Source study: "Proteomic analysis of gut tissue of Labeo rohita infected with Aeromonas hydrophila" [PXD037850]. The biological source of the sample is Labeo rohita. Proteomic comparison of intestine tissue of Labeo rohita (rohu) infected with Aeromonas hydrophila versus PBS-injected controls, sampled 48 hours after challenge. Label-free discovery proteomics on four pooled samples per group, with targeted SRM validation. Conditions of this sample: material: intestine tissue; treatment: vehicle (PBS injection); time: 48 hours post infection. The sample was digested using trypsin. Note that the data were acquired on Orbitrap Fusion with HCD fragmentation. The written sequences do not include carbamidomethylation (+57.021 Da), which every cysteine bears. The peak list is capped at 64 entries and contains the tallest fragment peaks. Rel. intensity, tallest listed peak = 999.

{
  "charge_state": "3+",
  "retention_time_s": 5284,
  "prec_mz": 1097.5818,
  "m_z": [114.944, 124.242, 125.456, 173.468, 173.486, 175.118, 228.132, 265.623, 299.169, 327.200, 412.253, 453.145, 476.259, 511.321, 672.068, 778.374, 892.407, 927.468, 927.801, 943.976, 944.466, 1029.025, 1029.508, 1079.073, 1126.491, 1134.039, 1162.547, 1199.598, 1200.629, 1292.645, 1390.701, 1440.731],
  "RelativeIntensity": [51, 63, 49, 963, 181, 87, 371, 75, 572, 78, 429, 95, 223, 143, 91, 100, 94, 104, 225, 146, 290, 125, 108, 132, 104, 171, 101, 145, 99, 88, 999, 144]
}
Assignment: NLALVPVADNQVAVPSSVGGMVRPVTGADMGIR (fairly confident, 90%)
Molecular formula: C141H240N42O44S2
Theoretical neutral mass: 3289.7275 Da
Error: -1.2 ppm
Explained intensity: 48%
From protein: Syndecan binding 2 (ROHU_030199, A0A498LUF9)
Identified fragments: y1 = 175.118, y4 = 476.259, y19^2 = 943.976, y21^2 = 1029.025, y26^2 = 1292.645, y28^2 = 1390.701, b2 = 228.132, b3 = 299.169, b4 = 412.253, b5 = 511.321